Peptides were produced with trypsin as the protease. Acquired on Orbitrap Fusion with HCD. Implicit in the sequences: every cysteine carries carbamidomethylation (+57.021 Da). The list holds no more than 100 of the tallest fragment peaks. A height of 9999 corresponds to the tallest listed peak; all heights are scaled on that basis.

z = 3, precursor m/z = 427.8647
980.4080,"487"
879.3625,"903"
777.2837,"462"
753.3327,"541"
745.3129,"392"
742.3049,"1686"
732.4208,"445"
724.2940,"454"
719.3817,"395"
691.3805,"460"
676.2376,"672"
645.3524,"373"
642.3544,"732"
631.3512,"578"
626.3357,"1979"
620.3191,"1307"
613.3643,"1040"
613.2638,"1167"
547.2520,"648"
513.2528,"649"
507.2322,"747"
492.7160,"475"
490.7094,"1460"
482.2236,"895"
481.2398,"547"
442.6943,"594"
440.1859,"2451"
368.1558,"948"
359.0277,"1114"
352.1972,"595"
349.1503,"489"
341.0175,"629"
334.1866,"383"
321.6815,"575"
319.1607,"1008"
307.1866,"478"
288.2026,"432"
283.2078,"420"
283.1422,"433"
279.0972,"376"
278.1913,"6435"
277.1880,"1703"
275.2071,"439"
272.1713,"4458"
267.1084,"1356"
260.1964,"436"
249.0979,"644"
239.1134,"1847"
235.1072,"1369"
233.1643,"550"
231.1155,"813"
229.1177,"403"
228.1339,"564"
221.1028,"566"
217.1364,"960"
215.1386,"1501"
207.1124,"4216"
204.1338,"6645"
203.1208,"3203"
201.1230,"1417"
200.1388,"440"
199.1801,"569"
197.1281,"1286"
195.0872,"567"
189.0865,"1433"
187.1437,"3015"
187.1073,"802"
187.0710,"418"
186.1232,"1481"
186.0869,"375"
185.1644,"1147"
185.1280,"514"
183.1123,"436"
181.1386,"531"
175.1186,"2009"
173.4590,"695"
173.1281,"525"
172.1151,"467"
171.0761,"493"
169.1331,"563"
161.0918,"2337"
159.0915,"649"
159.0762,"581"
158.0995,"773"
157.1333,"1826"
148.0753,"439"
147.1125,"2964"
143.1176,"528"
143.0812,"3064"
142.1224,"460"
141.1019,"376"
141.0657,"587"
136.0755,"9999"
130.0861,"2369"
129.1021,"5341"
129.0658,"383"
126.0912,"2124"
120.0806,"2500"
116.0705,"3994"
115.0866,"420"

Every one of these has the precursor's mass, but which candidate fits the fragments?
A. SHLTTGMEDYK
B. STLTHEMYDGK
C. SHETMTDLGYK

Candidate B. How many b and y ions match? 2 for A, 12 for B and 1 for C.

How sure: 99%
What each peak is:
129.1021 y1-H2O
130.0861 y1-NH3
136.0755 imm. Y
147.1125 y1
161.0918 a2
171.0761 b2-H2O
186.1232 y2-H2O
187.1073 y2-NH3
189.0865 b2
204.1338 y2
319.1607 y3
334.1866 internal LTH-H2O
352.1972 internal LTH
368.1558 internal THE
440.1859 y7(2+)
481.2398 internal LTHE
482.2236 y4
490.7094 y8(2+)
547.2520 y9(2+)
613.2638 y5
724.2940 y6-H2O
742.3049 y6
879.3625 y7
980.4080 y8